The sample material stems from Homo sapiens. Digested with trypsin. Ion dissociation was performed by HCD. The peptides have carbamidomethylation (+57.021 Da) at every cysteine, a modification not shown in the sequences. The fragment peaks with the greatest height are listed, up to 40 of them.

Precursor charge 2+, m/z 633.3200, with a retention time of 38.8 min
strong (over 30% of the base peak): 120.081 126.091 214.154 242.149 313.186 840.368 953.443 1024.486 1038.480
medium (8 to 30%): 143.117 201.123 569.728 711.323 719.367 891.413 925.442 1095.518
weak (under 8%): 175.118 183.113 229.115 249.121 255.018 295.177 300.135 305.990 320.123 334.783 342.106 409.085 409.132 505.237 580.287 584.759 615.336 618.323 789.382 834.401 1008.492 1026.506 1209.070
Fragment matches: 143.117 is a1, 175.118 is y1, 214.154 is a2, 242.149 is b2, 295.177 is b3-H2O, 313.186 is b3, 580.287 is y4, 711.323 is y5, 840.368 is y6, 953.443 is y7, 1024.486 is y8, 1095.518 is y9
Matches:
- [+42.0106]-KAALEMQNYR (very likely)
PTMs: acetylation on the N-terminus
Formula: C54H88N16O17S
Mass error: +1.6 ppm
Protein match: Protein Smaug homolog 2 (SAMD4B, Q5PRF9)
Position in protein: 537-546
Protein's organism: Homo sapiens
Observed mass: 1264.625 Da